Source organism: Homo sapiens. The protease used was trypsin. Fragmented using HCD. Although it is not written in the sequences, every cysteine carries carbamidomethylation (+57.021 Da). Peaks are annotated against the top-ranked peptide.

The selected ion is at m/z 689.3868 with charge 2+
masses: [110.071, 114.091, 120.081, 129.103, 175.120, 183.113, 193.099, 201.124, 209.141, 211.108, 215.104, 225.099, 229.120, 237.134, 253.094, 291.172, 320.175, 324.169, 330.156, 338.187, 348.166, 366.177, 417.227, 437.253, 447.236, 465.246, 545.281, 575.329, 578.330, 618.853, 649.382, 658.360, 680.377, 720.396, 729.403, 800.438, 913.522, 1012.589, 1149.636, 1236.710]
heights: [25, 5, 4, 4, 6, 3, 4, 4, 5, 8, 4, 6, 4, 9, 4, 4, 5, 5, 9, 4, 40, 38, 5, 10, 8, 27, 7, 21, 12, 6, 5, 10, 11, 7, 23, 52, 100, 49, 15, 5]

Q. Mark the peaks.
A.
175.120 → y1 +R
417.227 → y4 +AGN
545.281 → y5 +Q
658.360 → y6 +L
729.403 → y7 +A
800.438 → y8 +A
913.522 → y9 +L
1012.589 → y10 +V
1149.636 → y11 +H
575.329 → y11(2+)
618.853 → y12(2+) +S
229.120 → b2 +(+42.01)-VS
366.177 → b3 +H
465.246 → b4 +V
578.330 → b5 +L
720.396 → b7 +AA
211.108 → b2-H2O
348.166 → b3-H2O
447.236 → b4-H2O
114.091 → a1
201.124 → a2
338.187 → a3
437.253 → a4
680.377 → p-H2O(2+)
209.141 → HV-CO internal
225.099 → SH internal
237.134 → HV internal
324.169 → SHV internal
110.071 → imm H

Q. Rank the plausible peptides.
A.
1. (+42.01)-VSHVLAALQAGNR | confident, 99%

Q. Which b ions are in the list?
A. b2, b3, b4, b5 and b7.

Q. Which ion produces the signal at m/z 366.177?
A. m/z 366.177 represents b3, namely the first 3 residues (VSH), charge 1+.